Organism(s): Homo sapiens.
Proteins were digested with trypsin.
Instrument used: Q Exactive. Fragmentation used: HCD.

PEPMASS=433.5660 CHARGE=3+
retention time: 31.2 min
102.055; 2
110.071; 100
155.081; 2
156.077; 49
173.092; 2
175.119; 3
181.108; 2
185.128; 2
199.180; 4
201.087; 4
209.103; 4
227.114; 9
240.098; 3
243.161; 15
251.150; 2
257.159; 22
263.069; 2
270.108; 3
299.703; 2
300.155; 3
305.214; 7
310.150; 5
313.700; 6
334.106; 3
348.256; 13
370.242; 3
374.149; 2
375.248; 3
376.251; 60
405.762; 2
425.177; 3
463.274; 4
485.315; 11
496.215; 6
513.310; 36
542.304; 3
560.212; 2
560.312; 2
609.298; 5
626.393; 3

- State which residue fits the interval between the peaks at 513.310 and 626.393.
  The distance between the peaks is 113.083, which fits the residue mass of leucine or isoleucine (L/I), 113.084.

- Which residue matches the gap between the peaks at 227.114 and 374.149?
  Gap 147.035: methionine (M) with oxidation, residue mass 147.035.

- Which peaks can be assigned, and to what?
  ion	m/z
immonium H	110.071
y1+	156.077
int(LA)	185.128
y2-H2O+	209.103
y2+	227.114
int(HL)	251.150
b2++	257.159
int(DM(ox))	263.069
int(LAD)	300.155
tag ion	305.214
y3-CH4SO+	310.150
b3++	313.700
int(ADM(ox))	334.106
a1+	348.256
b4++	370.242
y3+	374.149
b1+	376.251
b5++	405.762
y4-CH4SO+	425.177
b6++	463.274
a2+	485.315
y5-CH4SO+	496.215
b2+	513.310
y5+	560.212
y6-CH4SO+	609.298
b3+	626.393

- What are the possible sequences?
  - (tmtpro)-AHLLADM(ox)AH	0.99

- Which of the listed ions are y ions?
  y1, y2, y3 and y5.